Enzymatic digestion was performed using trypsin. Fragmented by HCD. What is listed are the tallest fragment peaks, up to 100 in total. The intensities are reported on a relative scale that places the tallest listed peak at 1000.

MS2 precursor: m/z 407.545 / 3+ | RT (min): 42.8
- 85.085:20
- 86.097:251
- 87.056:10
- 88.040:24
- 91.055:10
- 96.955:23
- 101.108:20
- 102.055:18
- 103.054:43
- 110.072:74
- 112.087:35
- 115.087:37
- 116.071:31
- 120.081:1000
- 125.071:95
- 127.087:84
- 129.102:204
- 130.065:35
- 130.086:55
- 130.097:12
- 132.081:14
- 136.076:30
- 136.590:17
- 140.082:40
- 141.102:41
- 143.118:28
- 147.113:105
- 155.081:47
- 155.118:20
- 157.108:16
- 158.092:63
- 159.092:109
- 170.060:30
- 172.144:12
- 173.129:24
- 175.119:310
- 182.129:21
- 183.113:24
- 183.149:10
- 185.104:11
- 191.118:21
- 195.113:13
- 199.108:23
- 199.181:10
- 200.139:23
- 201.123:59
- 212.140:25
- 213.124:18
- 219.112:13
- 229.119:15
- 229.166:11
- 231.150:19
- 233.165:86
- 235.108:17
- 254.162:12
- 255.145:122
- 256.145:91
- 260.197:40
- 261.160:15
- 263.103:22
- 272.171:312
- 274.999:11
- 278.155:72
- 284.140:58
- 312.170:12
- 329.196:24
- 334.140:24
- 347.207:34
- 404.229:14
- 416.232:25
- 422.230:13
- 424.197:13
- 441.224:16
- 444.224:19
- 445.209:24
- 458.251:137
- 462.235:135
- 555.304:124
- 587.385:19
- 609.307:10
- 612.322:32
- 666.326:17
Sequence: KAFDFGPWPR, high, 99%
Formula: C60H81N15O13; Explained intensity: 65%; Bonds covered: 8 of 9; Order not shown by the fragments: K1-A2
Fragment ions: 88.040 [imm(D)]; 101.108 [a1]; 112.087 [imm(R-NH3)]; 120.081 [imm(F)]; 127.087 [int GP-CO]; 136.590 [y2^2]; 155.081 [int GP]; 157.108 [y1-H2O]; 158.092 [y1-NH3]; 159.092 [imm(W)]; 172.144 [a2]; 175.119 [y1]; 182.129 [b2-H2O]; 183.113 [b2-NH3]; 191.118 [int AF-CO]; 200.139 [b2]; 219.112 [int AF]; 235.108 [int FD-CO]; 254.162 [y2-H2O]; 255.145 [y2-NH3]; 256.145 [int PW-CO]; 263.103 [int FD]; 272.171 [y2]; 278.155 [y4^2]; 284.140 [int PW]; 329.196 [b3-H2O]; 334.140 [int AFD]; 347.207 [b3]; 441.224 [y3-NH3]; 444.224 [b4-H2O]; 445.209 [b4-NH3]; 458.251 [y3]; 462.235 [b4]; 555.304 [y4]; 609.307 [b5]; 612.322 [y5]; 666.326 [b6]